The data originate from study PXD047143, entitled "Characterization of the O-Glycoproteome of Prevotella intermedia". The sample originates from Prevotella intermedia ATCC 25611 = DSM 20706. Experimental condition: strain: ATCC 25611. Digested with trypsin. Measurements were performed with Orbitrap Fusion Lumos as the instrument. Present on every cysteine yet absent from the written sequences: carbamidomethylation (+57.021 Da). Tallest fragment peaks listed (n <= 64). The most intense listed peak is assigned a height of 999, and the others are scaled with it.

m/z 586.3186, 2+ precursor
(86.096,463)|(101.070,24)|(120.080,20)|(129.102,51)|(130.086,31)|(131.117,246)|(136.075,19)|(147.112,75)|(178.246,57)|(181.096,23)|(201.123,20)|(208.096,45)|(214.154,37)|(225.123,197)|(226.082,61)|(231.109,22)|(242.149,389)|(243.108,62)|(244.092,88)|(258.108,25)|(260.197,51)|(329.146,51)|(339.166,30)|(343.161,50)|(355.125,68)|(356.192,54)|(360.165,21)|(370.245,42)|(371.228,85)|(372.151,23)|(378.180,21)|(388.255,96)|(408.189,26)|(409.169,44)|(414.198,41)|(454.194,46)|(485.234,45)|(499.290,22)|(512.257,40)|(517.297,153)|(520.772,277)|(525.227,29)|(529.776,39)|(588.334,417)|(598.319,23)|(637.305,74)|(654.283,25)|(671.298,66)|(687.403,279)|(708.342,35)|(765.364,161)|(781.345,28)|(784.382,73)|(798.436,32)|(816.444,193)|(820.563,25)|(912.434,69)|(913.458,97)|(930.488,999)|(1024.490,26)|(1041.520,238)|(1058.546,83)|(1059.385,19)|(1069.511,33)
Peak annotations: y1 +K at 147.112, y2 +L at 260.197, y3 +Q at 388.255, y4 +E at 517.297, y5 +A at 588.334, y6 +V at 687.403, y7 +E at 816.444, y8 +N at 930.488, y9 +Q at 1058.546, y9++ at 529.776, b2 +IQ at 242.149, b3 +N at 356.192, b4 +E at 485.234, b7 +VAE at 784.382, b8 +Q at 912.434, y1-H2O at 129.102, y1-NH3 at 130.086, y3-H2O at 370.245, y3-NH3 at 371.228, y4-H2O at 499.290, y7-H2O at 798.436, y8-NH3 at 913.458, y9-NH3 at 1041.520, y9-H2O++ at 520.772, b2-NH3 at 225.123, b3-NH3 at 339.166, a2 at 214.154, int. NE-H2O at 226.082, int. QN at 243.108, int. NE at 244.092, int. EQ at 258.108, int. AEQ at 329.146, int. NEV at 343.161, int. QNE at 372.151, int. NEVA at 414.198, immonium L/I at 86.096, immonium Q at 101.070
Putative peptide: IQNEVAEQLK 0.99
Modifications: none; Monoisotopic mass: 1170.6245 Da; Share of listed intensity explained: 80%; Bonds covered: 9 of 9; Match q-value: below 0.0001; Protein's organism: Prevotella intermedia; Stretches of unproven order: none